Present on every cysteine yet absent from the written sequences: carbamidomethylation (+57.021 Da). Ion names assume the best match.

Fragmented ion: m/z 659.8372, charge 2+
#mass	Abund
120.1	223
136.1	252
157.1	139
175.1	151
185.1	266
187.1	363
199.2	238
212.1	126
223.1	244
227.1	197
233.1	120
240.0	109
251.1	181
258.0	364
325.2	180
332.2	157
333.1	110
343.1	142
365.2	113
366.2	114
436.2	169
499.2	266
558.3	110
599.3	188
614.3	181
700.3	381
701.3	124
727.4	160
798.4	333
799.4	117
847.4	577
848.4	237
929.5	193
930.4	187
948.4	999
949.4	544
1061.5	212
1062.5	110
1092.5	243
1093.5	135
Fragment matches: 185.1 is y(1) | 599.3 is y(4) | 700.3 is y(5) | 847.4 is y(6) | 948.4 is y(7) | 1061.5 is y(8) | 187.1 is b(2) | 258.0 is b(3) | 240.0 is b(3)-H2O | 343.1 is a(4) | 120.1 is imm(F) | 701.3 is y(5) iso1 | 848.4 is y(6) iso1 | 949.4 is y(7) iso1 | 1062.5 is y(8) iso1
Peptide: EGAITFTWVER(+10.01), 0.99
Modifications: a heavy SILAC label on R11
Calculated monoisotopic mass: 1317.6593 Da
Matched intensity: 52%
Species: Homo sapiens
Observed mass: 1317.660 Da
Residues whose order the peaks leave open: E1-G2, W8-E10

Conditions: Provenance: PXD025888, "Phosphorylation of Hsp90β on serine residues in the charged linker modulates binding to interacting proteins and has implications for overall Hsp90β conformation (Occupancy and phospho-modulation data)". Source species: Homo sapiens. Tandem mass spectra were obtained on Orbitrap Fusion. The fragment scans are low resolution (about ±0.5 m/z).